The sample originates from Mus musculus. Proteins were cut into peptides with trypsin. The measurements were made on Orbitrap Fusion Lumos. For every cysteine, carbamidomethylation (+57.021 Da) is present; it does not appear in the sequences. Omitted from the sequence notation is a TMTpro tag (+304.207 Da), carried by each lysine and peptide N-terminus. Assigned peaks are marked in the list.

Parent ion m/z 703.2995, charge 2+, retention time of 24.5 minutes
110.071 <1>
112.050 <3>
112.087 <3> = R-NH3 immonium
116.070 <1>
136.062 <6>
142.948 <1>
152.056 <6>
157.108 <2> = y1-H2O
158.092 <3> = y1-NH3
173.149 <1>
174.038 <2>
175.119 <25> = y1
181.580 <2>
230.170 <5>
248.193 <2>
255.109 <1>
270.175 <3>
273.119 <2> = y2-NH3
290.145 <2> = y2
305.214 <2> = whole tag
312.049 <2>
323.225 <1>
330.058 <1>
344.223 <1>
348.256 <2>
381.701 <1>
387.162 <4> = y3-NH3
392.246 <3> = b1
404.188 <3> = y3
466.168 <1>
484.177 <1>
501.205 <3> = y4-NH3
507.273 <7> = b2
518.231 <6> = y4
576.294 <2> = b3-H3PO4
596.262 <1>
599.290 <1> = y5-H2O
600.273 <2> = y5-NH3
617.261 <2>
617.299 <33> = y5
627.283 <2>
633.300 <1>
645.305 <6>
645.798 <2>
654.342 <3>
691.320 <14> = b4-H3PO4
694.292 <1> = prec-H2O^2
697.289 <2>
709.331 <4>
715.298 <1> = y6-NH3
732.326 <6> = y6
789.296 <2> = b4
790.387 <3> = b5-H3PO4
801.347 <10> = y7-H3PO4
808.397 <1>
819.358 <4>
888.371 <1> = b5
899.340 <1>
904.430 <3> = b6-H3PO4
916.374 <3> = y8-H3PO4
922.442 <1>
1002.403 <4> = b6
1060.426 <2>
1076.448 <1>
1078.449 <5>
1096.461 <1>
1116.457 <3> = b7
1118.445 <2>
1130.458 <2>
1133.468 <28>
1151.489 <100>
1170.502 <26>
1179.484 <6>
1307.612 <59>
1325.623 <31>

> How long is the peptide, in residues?
Its length is 9 residues.

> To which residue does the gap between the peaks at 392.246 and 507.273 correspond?
The spacing of 115.027 matches aspartate (D), whose residue mass is 115.027.

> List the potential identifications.
SDS[Phospho]DVNNDR
Confidence: 0.99